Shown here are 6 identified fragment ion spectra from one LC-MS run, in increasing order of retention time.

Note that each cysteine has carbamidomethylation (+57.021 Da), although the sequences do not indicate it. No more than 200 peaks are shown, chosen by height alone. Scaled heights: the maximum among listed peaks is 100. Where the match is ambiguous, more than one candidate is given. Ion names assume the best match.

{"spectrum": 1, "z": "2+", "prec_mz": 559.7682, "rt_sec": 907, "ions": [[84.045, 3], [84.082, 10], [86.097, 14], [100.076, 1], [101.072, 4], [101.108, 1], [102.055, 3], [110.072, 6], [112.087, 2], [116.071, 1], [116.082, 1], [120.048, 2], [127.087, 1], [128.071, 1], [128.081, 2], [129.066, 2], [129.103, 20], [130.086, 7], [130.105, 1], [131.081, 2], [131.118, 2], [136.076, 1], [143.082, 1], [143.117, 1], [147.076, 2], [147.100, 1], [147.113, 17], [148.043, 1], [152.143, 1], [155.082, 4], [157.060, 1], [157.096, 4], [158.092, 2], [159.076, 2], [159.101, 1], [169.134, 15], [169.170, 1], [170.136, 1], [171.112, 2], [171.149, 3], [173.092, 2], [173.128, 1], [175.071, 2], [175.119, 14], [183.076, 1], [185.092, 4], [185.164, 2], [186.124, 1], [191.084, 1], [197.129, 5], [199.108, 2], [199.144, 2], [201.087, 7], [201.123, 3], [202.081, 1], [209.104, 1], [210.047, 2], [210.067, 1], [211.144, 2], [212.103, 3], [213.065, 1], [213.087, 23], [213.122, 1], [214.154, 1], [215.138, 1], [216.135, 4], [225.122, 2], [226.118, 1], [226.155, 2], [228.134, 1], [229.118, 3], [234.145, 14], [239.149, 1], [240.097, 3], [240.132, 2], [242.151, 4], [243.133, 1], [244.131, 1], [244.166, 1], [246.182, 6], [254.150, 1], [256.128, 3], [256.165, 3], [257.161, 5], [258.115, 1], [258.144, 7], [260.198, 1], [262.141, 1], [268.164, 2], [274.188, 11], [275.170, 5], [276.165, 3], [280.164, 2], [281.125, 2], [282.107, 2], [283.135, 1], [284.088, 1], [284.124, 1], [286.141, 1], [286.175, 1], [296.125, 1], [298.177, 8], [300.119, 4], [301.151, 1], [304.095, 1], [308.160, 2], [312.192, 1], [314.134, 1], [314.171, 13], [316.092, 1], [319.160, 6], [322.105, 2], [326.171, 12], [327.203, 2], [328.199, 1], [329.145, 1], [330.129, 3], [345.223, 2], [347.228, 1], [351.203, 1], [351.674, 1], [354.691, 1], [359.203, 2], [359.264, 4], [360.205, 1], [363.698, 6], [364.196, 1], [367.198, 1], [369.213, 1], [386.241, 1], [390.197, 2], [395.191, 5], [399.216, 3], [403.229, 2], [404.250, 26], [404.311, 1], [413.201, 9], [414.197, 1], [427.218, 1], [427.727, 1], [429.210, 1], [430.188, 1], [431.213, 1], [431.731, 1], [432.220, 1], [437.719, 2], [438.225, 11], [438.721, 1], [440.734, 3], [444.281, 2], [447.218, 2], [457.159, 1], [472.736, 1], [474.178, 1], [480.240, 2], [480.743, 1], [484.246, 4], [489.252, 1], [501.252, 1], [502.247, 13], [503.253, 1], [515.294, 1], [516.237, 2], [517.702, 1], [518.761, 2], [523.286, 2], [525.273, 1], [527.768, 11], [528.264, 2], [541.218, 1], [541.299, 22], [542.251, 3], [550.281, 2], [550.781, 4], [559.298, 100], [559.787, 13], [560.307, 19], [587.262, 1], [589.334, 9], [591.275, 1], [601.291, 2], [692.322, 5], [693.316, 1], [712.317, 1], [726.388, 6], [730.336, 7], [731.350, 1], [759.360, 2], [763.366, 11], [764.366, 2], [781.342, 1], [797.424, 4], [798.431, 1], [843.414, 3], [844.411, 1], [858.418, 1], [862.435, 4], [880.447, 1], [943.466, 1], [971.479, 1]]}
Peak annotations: 175.119 (y1 +R), 274.188 (y2 +V), 403.229 (y3 +E), 589.334 (y5 +SV), 726.388 (y6 +H), 363.698 (y6^2+), 797.424 (y7 +A), 399.216 (y7^2+), 472.736 (y8^2+ +M[Oxidation]), 175.071 (b2 +SS), 322.105 (b3 +M[Oxidation]), 158.092 (y1-17), 257.161 (y2-17), 354.691 (y6-18^2+), 440.734 (y8-64^2+), 157.060 (b2-18), 304.095 (b3-18), 329.145 (b4-64), 300.119 (b6-18^2+), 781.342 (b8-64), 147.076 (a2), 527.768 (parent-64^2+), 84.045 (immonium E-18), 102.055 (immonium E), 110.072 (immonium H), 112.087 (immonium R-17), 364.196 (y6^2+ isotope), 798.431 (y7 isotope)
Candidates, best first:
1. SSM[Oxidation]AHSVEVR: very likely
Chemical formula: C44H75N15O17S
Calculated mass: 1117.5186 Da
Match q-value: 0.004

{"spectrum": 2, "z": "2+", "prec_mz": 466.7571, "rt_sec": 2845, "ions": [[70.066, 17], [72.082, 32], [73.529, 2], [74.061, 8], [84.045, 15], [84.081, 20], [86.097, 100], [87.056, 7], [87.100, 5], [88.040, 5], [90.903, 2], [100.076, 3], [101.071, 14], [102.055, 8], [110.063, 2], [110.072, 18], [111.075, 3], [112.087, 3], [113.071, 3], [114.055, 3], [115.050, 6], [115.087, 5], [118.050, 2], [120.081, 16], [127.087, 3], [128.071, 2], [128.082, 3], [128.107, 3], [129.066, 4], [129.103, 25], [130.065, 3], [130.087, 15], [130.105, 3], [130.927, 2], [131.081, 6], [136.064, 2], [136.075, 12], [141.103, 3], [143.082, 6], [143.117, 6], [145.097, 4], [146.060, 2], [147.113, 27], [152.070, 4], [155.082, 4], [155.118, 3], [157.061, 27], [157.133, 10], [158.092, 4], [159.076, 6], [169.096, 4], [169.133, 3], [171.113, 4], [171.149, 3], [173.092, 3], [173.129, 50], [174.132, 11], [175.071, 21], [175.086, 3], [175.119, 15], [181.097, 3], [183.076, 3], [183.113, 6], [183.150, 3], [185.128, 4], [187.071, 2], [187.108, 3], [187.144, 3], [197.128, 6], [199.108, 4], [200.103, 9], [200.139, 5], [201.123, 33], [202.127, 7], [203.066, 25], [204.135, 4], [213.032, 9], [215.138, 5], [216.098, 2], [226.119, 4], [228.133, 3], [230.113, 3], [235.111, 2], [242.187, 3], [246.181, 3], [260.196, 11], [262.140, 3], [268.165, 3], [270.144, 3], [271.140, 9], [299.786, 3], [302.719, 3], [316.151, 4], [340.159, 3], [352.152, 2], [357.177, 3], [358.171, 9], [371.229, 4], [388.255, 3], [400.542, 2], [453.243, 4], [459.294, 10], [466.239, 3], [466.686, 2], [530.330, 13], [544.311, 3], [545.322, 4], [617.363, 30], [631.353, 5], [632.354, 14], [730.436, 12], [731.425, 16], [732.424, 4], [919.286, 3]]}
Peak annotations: 147.113 (y1 +K), 260.196 (y2 +L), 388.255 (y3 +Q), 459.294 (y4 +A), 530.330 (y5 +A), 617.363 (y6 +S), 203.066 (b2 +SD), 316.151 (b3 +L), 129.103 (y1-18), 130.087 (y1-17), 242.187 (y2-18), 371.229 (y3-17), 175.071 (a2), 230.113 (int(SAA)), 271.140 (int(AAQ)), 358.171 (int(SAAQ)), 84.045 (immonium Q-17), 84.081 (immonium K-17), 86.097 (immonium L/I), 88.040 (immonium D), 101.071 (immonium Q), 87.100 (immonium L/I isotope), 130.105 (y1-18 isotope)
Candidates, best first:
1. SDLSAAQLK: near certain
Chemical formula: C39H69N11O15
Calculated mass: 931.4975 Da
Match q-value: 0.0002

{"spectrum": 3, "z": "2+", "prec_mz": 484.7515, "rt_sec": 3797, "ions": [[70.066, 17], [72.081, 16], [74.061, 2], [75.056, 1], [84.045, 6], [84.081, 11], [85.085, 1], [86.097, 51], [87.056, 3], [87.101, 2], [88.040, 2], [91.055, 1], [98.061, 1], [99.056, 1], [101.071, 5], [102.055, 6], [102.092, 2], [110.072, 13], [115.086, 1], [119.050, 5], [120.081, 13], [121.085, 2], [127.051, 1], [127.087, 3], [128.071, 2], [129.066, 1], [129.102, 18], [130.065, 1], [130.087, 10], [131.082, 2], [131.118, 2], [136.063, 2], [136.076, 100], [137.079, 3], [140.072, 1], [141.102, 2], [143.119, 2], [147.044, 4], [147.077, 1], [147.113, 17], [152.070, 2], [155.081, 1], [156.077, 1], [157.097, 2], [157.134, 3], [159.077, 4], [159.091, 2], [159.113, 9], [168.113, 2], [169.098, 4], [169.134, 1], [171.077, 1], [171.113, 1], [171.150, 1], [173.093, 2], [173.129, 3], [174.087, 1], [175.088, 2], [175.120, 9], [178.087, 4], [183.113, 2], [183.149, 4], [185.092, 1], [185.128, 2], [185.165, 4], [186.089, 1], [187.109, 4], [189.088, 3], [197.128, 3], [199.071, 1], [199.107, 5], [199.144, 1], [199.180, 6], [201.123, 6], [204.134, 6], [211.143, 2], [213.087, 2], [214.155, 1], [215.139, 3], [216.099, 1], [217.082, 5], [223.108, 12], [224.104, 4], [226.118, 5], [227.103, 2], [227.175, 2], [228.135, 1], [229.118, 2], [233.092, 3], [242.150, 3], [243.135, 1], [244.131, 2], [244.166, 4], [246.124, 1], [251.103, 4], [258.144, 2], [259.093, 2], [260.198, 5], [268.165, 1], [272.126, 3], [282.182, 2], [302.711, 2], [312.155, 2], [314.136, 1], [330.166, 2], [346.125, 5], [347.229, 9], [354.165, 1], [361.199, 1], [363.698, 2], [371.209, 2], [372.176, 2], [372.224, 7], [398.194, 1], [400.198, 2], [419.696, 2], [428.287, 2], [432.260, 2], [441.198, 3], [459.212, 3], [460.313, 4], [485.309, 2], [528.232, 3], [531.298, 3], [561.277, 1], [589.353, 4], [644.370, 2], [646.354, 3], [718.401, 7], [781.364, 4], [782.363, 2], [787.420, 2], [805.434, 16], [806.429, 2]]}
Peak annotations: 147.113 (y1 +K), 260.198 (y2 +L), 347.229 (y3 +S), 460.313 (y4 +L), 589.353 (y5 +E), 718.401 (y6 +E), 805.434 (y7 +S), 251.103 (b2 +YS), 129.102 (y1-18), 130.087 (y1-17), 787.420 (y7-18), 233.092 (b2-18), 223.108 (a2), 173.129 (int(LS-28)), 183.113 (int(LS-18)), 189.088 (int(SE-28)), 199.071 (int(SE-18)), 201.123 (int(LS)), 215.139 (int(EL-28)), 217.082 (int(SE)), 243.135 (int(EL)), 259.093 (int(EE)), 312.155 (int(ELS-18)), 330.166 (int(ELS)), 346.125 (int(SEE)), 354.165 (int(EEL-18)), 372.176 (int(EEL)), 459.212 (int(SEEL)), 84.045 (immonium E-18), 84.081 (immonium K-17), 86.097 (immonium L/I), 102.055 (immonium E), 136.076 (immonium Y), 85.085 (immonium K-17 isotope), 87.101 (immonium L/I isotope), 137.079 (immonium Y isotope)
Candidates, best first:
1. YSEELSLK: near certain
Chemical formula: C43H69N9O16
Calculated mass: 967.4862 Da
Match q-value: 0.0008

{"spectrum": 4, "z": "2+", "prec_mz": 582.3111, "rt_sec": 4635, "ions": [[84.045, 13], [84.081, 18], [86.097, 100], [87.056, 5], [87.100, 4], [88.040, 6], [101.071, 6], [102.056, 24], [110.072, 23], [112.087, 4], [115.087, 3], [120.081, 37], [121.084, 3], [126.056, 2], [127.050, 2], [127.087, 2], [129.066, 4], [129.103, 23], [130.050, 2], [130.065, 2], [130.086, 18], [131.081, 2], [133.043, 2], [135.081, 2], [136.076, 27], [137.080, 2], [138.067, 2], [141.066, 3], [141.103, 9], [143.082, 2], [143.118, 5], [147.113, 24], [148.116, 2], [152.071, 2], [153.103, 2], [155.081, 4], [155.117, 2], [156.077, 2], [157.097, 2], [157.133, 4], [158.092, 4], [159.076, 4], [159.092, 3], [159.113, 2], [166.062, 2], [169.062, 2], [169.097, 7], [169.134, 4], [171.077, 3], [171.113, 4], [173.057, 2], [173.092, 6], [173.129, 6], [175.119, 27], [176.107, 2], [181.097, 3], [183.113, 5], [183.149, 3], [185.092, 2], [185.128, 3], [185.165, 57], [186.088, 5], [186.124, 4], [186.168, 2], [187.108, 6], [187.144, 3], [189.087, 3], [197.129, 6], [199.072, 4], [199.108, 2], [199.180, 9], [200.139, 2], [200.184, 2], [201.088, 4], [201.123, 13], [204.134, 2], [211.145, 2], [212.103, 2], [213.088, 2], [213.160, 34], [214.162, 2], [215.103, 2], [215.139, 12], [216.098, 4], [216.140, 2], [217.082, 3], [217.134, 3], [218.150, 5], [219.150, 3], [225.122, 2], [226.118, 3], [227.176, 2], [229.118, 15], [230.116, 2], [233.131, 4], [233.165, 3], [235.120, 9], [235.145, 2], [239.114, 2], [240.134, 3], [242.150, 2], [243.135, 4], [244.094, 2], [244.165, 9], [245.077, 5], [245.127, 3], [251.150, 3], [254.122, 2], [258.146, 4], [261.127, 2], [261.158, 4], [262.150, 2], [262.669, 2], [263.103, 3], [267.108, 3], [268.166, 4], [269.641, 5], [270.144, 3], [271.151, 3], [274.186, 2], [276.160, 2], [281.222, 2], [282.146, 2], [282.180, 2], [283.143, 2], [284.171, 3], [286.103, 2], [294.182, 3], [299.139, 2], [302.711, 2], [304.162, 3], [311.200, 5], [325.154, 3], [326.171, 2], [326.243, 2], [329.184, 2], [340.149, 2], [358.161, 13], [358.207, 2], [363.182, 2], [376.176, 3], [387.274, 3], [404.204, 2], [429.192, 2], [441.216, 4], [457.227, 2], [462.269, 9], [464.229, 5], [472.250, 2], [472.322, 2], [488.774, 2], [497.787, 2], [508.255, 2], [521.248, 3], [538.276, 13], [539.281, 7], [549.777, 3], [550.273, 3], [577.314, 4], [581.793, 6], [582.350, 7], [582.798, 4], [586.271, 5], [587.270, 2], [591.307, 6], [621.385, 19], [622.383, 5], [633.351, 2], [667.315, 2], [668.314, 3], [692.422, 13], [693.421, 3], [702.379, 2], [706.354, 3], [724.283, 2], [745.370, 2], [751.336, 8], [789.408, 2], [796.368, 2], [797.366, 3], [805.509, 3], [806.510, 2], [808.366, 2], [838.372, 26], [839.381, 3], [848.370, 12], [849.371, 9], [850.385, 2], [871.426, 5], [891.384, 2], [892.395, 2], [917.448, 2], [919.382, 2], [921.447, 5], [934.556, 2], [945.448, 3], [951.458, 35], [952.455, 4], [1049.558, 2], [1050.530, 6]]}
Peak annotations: 175.119 (y1 +R), 262.150 (y2 +S), 462.269 (y4 +SL), 591.307 (y5 +E), 751.336 (y6 +C), 376.176 (y6^2+), 838.372 (y7 +S), 951.458 (y8 +L), 1050.530 (y9 +V), 213.160 (b2 +IV), 326.243 (b3 +L), 158.092 (y1-17), 245.127 (y2-17), 358.207 (y3-17), 185.165 (a2), 84.045 (immonium E-18), 86.097 (immonium L/I), 102.056 (immonium E), 112.087 (immonium R-17), 133.043 (immonium C(cam)), 87.100 (immonium L/I isotope), 186.168 (a2 isotope), 214.162 (b2 isotope), 839.381 (y7 isotope), 952.455 (y8 isotope)
Candidates, best first:
1. IVLSCESLSR: near certain
Chemical formula: C48H86N14O17S
Calculated mass: 1162.6016 Da
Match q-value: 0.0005

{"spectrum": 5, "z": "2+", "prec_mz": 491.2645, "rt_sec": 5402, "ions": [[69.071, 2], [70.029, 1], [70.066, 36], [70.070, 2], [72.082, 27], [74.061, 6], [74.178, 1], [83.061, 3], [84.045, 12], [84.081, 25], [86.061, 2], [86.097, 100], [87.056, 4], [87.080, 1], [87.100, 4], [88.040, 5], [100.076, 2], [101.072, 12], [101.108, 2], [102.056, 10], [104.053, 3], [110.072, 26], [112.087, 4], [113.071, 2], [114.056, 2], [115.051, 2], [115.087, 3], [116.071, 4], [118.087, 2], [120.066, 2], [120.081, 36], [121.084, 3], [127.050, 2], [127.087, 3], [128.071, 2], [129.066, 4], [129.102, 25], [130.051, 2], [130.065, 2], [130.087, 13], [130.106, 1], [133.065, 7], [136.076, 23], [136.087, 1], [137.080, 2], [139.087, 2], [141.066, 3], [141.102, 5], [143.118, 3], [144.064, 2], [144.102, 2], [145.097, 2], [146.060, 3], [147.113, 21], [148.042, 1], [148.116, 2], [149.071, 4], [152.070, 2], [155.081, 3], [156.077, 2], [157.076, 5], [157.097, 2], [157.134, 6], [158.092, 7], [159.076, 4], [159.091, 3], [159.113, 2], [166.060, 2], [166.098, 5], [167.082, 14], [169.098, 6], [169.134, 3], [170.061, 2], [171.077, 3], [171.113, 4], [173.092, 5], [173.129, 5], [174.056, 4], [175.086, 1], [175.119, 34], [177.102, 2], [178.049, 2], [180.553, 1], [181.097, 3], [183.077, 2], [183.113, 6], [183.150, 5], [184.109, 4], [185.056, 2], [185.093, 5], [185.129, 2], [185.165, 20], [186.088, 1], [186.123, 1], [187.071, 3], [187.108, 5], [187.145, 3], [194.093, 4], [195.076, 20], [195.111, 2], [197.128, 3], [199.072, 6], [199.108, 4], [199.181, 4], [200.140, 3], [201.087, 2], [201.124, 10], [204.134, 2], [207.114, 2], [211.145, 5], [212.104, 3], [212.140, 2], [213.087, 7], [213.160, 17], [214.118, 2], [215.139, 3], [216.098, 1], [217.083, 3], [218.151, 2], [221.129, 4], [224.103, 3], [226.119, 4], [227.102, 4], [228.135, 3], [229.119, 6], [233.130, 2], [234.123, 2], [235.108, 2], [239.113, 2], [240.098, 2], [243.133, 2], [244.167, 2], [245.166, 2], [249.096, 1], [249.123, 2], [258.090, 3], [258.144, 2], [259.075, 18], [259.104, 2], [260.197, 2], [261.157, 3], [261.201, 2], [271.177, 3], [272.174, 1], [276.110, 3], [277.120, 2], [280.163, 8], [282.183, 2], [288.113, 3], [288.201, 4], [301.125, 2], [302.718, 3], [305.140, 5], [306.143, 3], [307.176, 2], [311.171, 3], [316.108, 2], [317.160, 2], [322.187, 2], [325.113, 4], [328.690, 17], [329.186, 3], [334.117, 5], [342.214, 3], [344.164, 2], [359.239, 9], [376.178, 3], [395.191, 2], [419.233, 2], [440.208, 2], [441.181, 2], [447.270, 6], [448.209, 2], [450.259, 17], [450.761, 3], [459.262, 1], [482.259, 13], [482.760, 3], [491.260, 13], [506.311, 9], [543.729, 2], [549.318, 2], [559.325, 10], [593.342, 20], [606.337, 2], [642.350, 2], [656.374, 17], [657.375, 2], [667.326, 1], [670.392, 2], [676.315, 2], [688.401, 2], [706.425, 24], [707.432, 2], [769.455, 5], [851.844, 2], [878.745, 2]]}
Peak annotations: 175.119 (y1 +R), 288.201 (y2 +I), 359.239 (y3 +A), 506.311 (y4 +F), 593.342 (y5 +S), 706.425 (y6 +L), 158.092 (y1-17), 271.177 (y2-17), 342.214 (y3-17), 212.104 (b2-64), 258.090 (b2-18), 259.075 (b2-17), 676.315 (b6-18), 101.072 (a1), 459.262 (parent-64^2+), 482.259 (parent-18^2+), 491.260 (parent^2+), 306.143 (int(SFA)), 419.233 (int(LSFA)), 84.045 (immonium Q-17), 86.097 (immonium L/I), 104.053 (immonium M), 112.087 (immonium R-17), 120.081 (immonium F), 87.100 (immonium L/I isotope), 121.084 (immonium F isotope), 482.760 (parent-18^2+ isotope), 707.432 (y6 isotope)
Candidates, best first:
1. QM[Oxidation]LSFAIR: near certain
Chemical formula: C43H72N12O12S
Calculated mass: 980.5113 Da
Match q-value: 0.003

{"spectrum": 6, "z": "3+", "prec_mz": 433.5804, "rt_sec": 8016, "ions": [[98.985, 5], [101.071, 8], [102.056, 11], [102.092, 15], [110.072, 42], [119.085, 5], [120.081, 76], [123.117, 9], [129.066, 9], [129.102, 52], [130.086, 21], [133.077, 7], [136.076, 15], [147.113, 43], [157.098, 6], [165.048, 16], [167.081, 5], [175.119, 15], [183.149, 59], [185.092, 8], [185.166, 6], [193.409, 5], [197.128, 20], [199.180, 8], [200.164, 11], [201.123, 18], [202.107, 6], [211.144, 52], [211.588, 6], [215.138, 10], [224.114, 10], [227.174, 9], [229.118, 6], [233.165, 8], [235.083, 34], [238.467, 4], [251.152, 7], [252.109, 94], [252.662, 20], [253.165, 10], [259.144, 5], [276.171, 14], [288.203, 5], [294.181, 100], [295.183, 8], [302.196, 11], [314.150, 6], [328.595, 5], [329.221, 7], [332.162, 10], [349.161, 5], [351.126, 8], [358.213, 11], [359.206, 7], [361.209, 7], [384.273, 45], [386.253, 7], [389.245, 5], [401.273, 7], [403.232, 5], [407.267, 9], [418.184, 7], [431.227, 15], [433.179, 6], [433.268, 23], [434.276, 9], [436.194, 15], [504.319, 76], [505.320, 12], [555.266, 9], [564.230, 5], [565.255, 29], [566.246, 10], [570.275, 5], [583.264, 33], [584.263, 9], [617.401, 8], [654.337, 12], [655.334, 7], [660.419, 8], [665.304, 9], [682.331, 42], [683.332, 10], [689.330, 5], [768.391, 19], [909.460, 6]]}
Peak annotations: 147.113 (y1 +K), 294.181 (y2 +F), 407.267 (y3 +I), 504.319 (y4 +P), 252.662 (y4^2+), 617.401 (y5 +I), 252.109 (b2 +NH), 349.161 (b3 +P), 436.194 (b4 +S), 583.264 (b5 +F), 682.331 (b6 +V), 129.102 (y1-18), 130.086 (y1-17), 276.171 (y2-18), 235.083 (b2-17), 418.184 (b4-18), 565.255 (b5-18), 665.304 (b6-17), 224.114 (a2), 555.266 (a5), 654.337 (a6), 157.098 (int(PS-28)), 167.081 (int(PS-18)), 183.149 (int(IP-28)), 185.092 (int(PS)), 211.144 (int(IP)), 314.150 (int(PSF-18)), 332.162 (int(PSF)), 358.213 (int(PIF)), 431.227 (int(PSFV)), 110.072 (immonium H), 120.081 (immonium F), 253.165 (y4^2+ isotope), 295.183 (y2 isotope), 505.320 (y4 isotope), 584.263 (b5 isotope), 655.334 (a6 isotope), 683.332 (b6 isotope)
Candidates, best first:
1. NHPSFVIPIFK: near certain
Chemical formula: C64H95N15O14
Calculated mass: 1297.7183 Da
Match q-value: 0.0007

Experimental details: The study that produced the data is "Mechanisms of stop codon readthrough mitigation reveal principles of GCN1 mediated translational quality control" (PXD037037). Organisms in this study: Caenorhabditis elegans and Homo sapiens. The peptides come from proteins digested with trypsin. Data were collected with HCD fragmentation on Q Exactive HF.